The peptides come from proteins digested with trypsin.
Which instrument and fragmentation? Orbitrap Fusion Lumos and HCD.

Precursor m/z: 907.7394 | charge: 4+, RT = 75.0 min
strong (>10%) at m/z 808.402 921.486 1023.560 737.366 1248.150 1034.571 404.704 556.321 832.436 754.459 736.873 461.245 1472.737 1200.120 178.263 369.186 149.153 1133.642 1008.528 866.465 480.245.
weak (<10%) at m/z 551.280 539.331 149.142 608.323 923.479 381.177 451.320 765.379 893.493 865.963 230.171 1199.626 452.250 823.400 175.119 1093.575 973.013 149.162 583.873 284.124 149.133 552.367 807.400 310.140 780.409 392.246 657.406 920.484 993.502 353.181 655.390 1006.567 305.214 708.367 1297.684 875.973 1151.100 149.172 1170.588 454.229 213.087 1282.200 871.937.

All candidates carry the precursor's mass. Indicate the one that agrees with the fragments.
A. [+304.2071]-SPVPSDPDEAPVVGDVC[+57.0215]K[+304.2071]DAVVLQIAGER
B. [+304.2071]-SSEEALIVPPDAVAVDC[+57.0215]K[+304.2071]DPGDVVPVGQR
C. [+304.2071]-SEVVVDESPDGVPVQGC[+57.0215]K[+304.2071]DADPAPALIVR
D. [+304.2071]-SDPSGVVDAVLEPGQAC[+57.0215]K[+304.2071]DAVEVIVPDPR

Answer: B

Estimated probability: 0.99
Labelled peaks:
- y1, 175.119
- int. PD, 213.087
- int. PDA, 284.124
- cleaved tag, 305.214
- int. PPD, 310.140
- int. PPDA, 381.177
- b1, 392.246
- int. PDAVA, 454.229
- int. PPDAV, 480.245
- int. PPDAVA, 551.280
- y5, 556.321
- b3, 608.323
- y6, 655.390
- int. DC[+57.0215]K[+304.2071], 708.367
- b4, 737.366
- y7, 754.459
- a5, 780.409
- b5, 808.402
- int. DC[+57.0215]K[+304.2071]D, 823.400
- y21^3, 832.436
- y13^2, 865.963
- y13^2 13C, 866.465
- a6, 893.493
- b6, 921.486
- y14^2, 923.479
- y15^2, 973.013
- y16^2, 1008.528
- y10, 1023.560
- b7, 1034.571
- y18^2, 1093.575
- b8, 1133.642
- y19^2, 1151.100
- y20^2, 1199.626
- y20^2 13C, 1200.120
- y21^2, 1248.150
- y22^2, 1297.684